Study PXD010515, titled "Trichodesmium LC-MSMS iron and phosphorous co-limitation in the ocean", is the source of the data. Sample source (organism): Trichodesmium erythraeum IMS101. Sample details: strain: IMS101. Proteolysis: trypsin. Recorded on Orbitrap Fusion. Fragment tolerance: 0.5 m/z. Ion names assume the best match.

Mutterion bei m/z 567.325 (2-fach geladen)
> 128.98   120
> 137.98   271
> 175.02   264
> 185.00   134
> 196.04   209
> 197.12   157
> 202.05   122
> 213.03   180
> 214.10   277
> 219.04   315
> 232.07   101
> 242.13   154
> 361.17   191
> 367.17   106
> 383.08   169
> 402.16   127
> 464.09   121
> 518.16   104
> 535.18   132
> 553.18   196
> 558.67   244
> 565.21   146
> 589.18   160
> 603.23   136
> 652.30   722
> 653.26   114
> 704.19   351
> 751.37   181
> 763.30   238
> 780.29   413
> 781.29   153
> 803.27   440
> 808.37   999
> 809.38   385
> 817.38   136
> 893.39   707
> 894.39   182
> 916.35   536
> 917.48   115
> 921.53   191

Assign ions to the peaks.
808.37 y(7), 652.30 y(5), 809.38 y(7) iso1, 175.02 y(1), 553.18 y(4), 921.53 y(8), 751.37 y(6), 213.03 b(2), 383.08 b(4), 185.00 a(2), 535.18 y(4)-H2O, 464.09 b(5)-H2O, 653.26 y(5) iso1

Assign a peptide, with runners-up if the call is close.
DPIGVVQIHR, probability 99%